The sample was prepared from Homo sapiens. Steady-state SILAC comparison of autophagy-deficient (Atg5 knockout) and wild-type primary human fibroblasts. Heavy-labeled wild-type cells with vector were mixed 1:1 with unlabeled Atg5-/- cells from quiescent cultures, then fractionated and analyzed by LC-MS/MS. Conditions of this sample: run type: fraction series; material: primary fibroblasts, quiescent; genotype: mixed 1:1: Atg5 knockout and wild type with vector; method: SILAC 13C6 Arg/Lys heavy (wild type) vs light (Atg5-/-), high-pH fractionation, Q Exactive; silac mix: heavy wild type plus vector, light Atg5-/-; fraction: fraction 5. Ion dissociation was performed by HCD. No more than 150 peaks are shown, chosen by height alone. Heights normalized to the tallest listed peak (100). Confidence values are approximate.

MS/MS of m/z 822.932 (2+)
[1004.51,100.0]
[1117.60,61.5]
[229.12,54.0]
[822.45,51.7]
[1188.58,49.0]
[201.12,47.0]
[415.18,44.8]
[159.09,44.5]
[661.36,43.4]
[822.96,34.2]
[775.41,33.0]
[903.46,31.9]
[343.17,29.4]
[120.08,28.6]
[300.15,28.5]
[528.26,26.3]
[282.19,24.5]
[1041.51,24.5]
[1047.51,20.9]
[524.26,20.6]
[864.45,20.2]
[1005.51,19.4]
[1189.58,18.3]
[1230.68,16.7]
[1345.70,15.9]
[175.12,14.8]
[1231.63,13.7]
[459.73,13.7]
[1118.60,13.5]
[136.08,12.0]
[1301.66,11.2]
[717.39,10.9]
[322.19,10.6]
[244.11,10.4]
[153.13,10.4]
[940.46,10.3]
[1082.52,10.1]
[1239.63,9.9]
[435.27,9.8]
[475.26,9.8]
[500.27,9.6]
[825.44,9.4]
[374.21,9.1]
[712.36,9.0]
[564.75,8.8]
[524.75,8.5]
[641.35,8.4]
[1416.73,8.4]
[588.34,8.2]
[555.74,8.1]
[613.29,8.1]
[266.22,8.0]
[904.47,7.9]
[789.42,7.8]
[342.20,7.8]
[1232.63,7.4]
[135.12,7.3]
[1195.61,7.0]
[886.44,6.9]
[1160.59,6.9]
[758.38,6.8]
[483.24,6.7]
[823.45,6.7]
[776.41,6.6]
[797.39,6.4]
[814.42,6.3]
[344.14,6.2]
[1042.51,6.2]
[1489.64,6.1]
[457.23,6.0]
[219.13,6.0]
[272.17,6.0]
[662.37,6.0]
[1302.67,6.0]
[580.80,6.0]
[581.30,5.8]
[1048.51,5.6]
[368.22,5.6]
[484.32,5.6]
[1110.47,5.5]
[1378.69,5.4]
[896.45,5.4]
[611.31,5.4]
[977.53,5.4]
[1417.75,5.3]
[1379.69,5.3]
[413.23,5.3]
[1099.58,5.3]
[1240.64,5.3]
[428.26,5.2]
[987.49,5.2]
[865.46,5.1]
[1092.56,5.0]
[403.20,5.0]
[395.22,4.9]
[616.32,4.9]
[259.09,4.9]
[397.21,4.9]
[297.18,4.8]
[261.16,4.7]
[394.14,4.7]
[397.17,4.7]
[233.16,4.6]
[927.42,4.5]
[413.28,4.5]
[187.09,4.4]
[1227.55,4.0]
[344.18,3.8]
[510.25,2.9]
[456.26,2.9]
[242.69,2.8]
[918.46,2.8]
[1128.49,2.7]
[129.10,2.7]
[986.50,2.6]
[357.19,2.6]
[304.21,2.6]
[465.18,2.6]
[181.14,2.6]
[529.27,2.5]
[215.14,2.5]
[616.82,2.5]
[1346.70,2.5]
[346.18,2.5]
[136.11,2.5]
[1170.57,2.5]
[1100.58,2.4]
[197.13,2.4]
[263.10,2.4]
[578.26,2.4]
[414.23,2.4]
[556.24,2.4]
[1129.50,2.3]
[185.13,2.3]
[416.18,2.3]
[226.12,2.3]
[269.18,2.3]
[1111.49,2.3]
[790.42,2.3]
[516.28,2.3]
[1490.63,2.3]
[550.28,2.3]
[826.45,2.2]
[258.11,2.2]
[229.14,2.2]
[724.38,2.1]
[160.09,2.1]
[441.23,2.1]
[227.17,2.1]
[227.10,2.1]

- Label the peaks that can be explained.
  imm F = 120.08 | y1 = 175.12 | internal LA = 185.13 | internal LT-H2O = 197.13 | a2 = 201.12 | internal LT = 215.14 | internal PE = 227.10 | internal LL = 227.17 | b2 = 229.12 | internal LF-CO = 233.16 | internal LF = 261.16 | b3 = 300.15 | y2 = 322.19 | internal DLL = 342.20 | b4-H2O = 397.17 | internal LADL = 413.23 | internal LADL iso1 = 414.23 | b4 = 415.18 | b4 iso1 = 416.18 | y3 = 435.27 | a5 = 500.27 | b5-H2O = 510.25 | b5 = 528.26 | b5 iso1 = 529.27 | b6 = 641.35 | y5 = 661.36 | y5 iso1 = 662.37 | b7-H2O = 724.38 | y6-NH3 = 758.38 | y6 = 775.41 | y6 iso1 = 776.41 | prec-NH3(2+) = 814.42 | y7-NH3 = 886.44 | y7 = 903.46 | y7 iso1 = 904.47 | y8-H2O = 986.50 | y8-NH3 = 987.49 | y8 = 1004.51 | y8 iso1 = 1005.51 | y9-H2O = 1099.58 | y9-H2O iso1 = 1100.58 | y9 = 1117.60 | y9 iso1 = 1118.60 | y10 = 1230.68 | y11 = 1345.70 | y11 iso1 = 1346.70

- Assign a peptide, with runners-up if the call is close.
  1) DLADLLTQNPELFR, probability 99%

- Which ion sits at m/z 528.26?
  You are looking at b5 at m/z 528.26, which corresponds to the first 5 residues (DLADL), charge 1+.

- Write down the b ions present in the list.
  b2, b3, b4, b5 and b6.

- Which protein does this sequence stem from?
  Ubiquitin/ISG15-conjugating enzyme E2 L6 (UBE2L6, O14933), residues 124 to 137.

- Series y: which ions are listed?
  y1, y2, y3, y5, y6, y7, y8, y9, y10 and y11.